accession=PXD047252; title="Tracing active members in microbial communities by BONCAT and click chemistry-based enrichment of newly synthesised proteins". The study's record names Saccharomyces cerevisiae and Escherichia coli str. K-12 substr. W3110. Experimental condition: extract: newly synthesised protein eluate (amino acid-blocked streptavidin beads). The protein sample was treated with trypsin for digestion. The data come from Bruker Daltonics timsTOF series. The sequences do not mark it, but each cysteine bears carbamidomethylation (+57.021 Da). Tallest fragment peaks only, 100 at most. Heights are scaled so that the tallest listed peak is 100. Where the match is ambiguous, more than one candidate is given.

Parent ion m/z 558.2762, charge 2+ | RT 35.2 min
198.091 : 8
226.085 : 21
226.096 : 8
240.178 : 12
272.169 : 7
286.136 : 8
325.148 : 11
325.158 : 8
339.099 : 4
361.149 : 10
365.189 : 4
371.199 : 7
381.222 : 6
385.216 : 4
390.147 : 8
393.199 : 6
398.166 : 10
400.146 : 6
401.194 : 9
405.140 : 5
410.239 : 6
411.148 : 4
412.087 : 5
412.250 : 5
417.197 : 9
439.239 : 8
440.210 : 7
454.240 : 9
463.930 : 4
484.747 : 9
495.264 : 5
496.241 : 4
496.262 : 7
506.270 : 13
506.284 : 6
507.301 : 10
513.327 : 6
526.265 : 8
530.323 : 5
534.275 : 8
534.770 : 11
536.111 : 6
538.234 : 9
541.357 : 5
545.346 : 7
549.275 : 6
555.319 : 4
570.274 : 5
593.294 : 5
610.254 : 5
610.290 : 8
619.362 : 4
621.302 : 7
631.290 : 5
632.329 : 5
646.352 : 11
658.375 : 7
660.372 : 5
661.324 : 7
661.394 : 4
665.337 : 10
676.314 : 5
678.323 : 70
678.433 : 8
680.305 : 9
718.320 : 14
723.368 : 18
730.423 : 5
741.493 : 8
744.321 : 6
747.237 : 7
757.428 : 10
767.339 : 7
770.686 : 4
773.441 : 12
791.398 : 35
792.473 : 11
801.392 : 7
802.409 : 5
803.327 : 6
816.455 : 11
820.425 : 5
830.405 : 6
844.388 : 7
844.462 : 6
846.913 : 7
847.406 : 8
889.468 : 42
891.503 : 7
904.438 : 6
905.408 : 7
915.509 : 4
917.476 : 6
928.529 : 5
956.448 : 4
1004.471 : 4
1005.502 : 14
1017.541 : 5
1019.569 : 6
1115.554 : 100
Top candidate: QD(-h2o)VLGDLMSR
Match confidence: 0.60
Runners-up: nothing close
Neutral mass: 1114.538 Da
Explained peaks:
mz,ion
393.199,y3
506.270,y4
621.302,y5
678.323,y6
791.398,y7
226.085,b2
325.148,b3
495.264,b5
610.290,b6
723.368,b7
549.275,precursor-H2O 2+
1115.554,precursor